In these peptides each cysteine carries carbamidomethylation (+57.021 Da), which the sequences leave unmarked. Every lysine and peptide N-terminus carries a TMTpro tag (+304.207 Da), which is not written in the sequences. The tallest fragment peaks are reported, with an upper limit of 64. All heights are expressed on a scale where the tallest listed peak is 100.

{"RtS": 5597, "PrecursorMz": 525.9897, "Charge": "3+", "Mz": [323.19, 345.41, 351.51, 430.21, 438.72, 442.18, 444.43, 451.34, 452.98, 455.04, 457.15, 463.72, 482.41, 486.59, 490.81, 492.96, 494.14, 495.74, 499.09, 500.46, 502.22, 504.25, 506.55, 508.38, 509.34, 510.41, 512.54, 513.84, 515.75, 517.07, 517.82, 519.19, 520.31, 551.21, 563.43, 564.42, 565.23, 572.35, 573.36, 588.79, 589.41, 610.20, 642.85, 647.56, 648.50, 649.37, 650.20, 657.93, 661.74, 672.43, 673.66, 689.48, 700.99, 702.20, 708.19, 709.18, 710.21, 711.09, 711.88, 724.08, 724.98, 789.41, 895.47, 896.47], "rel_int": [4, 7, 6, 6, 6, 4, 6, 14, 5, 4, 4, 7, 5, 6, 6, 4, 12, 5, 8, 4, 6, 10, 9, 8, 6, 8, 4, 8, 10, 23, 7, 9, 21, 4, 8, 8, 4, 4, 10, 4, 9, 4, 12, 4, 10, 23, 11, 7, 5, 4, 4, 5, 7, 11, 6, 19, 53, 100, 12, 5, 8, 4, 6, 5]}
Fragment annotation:
- 451.34: y1+ +K
- 444.43: y4++ +WHL
- 689.48: b3+ +IRD
- 563.43: b6++ +WHL
- 520.31: prec-H2O+++
Candidate: IRDWHLK [fairly high, 90%]
Formula: C61[13C]14H120N16[15N]4O16
Share of listed intensity explained: 8%
Backbone bonds with an ion: 2 of 6
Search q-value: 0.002
Species: Homo sapiens
Residues the ladder does not order: I1-D3, W4-L6

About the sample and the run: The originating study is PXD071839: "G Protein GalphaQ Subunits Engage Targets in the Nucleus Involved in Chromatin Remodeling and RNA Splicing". Sample source (organism): Homo sapiens. The sample: strain: HEK293A; material: cells; extract: streptavidin pulldown of biotinylated proteins; multiplexed conditions: Galphaq(Q209L)-TurboID, Galphaq(wild type)-TurboID, TurboID-CaaX control. Digest: trypsin. Recorded with CID fragmentation (instrument: Orbitrap Fusion). MS2 resolution: low (0.5 m/z tolerance).